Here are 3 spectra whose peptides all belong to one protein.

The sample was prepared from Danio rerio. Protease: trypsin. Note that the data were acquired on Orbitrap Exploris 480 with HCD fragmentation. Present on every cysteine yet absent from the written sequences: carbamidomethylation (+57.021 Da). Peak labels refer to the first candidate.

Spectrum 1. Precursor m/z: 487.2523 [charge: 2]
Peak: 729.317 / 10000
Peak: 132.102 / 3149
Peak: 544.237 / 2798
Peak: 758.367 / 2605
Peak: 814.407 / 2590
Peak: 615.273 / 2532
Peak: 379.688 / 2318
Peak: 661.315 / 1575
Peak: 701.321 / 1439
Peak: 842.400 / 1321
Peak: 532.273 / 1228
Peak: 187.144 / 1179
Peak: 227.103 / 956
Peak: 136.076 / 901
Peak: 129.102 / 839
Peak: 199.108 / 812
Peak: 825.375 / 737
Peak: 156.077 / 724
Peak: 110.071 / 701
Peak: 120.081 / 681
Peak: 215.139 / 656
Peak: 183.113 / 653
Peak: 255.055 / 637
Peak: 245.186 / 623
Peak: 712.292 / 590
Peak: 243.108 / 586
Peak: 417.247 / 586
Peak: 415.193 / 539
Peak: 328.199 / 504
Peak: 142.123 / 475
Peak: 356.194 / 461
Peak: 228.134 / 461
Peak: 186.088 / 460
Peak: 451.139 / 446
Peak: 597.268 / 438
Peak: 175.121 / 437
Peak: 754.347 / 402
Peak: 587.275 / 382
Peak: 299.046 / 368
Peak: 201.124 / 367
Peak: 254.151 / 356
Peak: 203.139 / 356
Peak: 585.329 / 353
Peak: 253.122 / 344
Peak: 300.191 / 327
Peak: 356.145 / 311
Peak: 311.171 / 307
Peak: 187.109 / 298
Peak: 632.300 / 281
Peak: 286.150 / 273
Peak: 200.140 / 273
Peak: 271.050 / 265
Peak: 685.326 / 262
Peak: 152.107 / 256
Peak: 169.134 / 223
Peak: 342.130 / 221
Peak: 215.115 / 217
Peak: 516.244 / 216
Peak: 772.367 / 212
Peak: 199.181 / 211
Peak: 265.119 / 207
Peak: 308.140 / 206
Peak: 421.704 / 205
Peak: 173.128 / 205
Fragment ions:
132.10: y1
186.09: int AN
200.14: int NL-CO
228.13: int NL
245.19: y2
286.15: b2
308.14: b5^2
415.19: b3
421.70: b7^2
516.24: a4
544.24: b4
587.28: a5
597.27: b5-H2O
615.27: b5
701.32: a6
712.29: b6-NH3
729.32: b6
814.41: a7
825.38: b7-NH3
842.40: b7
Best candidate: REEEANLL (0.99)

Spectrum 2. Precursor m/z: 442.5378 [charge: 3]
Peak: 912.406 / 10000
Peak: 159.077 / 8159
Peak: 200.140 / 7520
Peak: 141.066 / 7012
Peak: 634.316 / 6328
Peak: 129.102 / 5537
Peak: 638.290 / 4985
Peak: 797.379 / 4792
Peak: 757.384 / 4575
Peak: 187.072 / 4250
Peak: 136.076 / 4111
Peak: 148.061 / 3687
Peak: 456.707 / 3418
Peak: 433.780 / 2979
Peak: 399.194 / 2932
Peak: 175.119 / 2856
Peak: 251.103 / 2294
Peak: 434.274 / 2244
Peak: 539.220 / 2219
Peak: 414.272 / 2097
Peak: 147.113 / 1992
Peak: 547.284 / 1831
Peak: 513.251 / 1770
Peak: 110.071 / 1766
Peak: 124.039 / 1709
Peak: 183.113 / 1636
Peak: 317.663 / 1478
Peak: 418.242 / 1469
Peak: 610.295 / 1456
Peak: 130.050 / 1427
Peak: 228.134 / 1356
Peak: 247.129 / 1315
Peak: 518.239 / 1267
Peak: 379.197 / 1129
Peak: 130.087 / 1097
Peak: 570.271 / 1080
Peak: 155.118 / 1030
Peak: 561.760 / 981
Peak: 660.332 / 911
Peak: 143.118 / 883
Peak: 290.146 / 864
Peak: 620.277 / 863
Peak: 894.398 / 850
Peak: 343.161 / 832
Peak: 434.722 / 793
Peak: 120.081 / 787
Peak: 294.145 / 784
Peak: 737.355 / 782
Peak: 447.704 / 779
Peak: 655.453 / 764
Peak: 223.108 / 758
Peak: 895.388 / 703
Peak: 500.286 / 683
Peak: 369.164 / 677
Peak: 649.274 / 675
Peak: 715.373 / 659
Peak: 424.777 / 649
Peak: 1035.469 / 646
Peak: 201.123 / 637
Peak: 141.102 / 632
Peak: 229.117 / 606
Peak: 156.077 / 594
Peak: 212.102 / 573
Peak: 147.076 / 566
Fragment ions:
136.08: imm. Y
159.08: a2
175.12: y1
187.07: b2
200.14: int NI-CO
201.12: int ID-CO
223.11: int YS-CO
228.13: int NI
229.12: int ID
251.10: int YS
290.15: y2
317.66: y5^2
343.16: int NID
399.19: y6^2
418.24: y3
447.70: y7-H2O^2
456.71: y7^2
513.25: y8^2
547.28: y4
561.76: y9-NH3^2
570.27: y9^2
634.32: y5
797.38: y6
894.40: y7-H2O
895.39: y7-NH3
912.41: y7
Best candidate: GENIDYSEKDR (0.99)

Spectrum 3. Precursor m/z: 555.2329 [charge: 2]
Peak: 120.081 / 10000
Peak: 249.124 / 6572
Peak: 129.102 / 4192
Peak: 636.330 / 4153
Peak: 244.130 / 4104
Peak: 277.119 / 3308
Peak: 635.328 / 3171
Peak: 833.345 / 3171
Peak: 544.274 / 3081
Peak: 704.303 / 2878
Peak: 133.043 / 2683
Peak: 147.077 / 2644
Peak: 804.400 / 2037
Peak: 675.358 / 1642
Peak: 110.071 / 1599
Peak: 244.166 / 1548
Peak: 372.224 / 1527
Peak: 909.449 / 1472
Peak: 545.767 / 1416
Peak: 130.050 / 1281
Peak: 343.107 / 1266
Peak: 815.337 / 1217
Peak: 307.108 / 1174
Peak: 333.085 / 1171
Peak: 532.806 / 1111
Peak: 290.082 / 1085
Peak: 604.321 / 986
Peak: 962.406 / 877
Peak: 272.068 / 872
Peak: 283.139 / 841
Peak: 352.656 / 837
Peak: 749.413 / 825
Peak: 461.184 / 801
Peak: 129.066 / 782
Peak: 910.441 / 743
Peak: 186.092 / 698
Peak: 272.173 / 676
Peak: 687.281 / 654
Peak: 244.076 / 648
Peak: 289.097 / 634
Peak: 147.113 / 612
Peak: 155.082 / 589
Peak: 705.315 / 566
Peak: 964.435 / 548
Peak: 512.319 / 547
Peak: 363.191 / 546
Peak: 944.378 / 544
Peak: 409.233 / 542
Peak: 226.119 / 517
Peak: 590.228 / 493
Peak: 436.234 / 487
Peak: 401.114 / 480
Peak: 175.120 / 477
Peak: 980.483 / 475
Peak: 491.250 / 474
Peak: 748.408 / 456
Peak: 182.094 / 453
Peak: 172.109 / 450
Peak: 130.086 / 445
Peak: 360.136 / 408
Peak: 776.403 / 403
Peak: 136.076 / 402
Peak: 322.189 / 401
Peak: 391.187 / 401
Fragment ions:
120.08: imm. F
129.07: y1-H2O
130.05: y1-NH3
133.04: imm. C(cam)
147.08: y1
226.12: y2-H2O
244.13: y2
249.12: a2
272.07: int EC-H2O
277.12: b2
290.08: int EC
333.09: int CGD
352.66: y6^2
372.22: y3
461.18: int CGDK
544.27: y5
687.28: y6-NH3
704.30: y6
815.34: y7-H2O
833.35: y7
944.38: y8-H2O
Best candidate: FEECGDKPQ (0.99)

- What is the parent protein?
  Sodium/potassium-transporting ATPase subunit beta (atp1b1a, Q6NYH5).

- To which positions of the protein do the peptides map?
  FEECGDKPQ (122-130), REEEANLL (220-227), GENIDYSEKDR (281-291).

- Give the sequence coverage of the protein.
  28 of 306 residues (9%).